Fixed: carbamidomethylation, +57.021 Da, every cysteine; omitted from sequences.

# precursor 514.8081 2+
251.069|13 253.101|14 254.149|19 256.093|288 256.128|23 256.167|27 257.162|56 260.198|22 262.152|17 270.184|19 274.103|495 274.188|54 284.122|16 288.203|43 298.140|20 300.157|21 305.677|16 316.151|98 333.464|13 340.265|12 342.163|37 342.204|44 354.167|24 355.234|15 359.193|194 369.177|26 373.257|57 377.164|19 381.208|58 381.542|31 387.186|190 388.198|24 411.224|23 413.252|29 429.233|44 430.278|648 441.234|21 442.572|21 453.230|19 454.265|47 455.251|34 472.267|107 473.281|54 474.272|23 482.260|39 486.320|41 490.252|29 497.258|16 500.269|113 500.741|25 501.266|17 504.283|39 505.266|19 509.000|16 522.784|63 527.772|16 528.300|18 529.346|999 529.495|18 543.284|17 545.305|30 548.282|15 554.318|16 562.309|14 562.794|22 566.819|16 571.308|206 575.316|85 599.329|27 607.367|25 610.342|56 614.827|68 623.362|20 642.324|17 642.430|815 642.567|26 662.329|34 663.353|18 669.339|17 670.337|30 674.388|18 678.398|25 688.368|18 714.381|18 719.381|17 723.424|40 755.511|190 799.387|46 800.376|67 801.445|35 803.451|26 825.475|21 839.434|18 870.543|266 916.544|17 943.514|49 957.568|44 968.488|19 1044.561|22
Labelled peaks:
y2+ 274.19
y3+ 373.26
y4+ 430.28
y5+ 529.35
y6+ 642.43
y7+ 755.51
y8+ 870.54
y9+ 957.57
b3+ 274.10
b4+ 387.19
b5+ 500.27
b6+ 599.33
y2-NH3+ 257.16
y4-NH3+ 413.25
b3-H2O+ 256.09
b4-H2O+ 369.18
b5-H2O+ 482.26
a4+ 359.19
int(VGV) 256.17
int(LVG) 270.18
int(SDL-H2O) 298.14
int(SDL) 316.15
int(DLL) 342.20
int(VGVV) 355.23
int(SDLL) 429.23
Peptide call: ASDLLVGVVR, 99%
Modifications: none; Elemental formula: C45H81N13O14; Error: -0.9 ppm; Matched intensity: 68%; Backbone bonds with an ion: 8 of 9; Observed mass: 1027.602 Da

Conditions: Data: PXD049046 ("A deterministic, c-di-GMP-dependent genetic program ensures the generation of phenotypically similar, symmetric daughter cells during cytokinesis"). Derived from Myxococcus xanthus. Experimental condition: material: cells; treatment: biotin 100 µM and cephalexin 35 µg/ml; time: 4 h; medium: 1% CTT liquid medium; extract: streptavidin enrichment of biotinylated proteins, on-bead tryptic digest. enzyme=trypsin. Instrument: Orbitrap Exploris 480, HCD.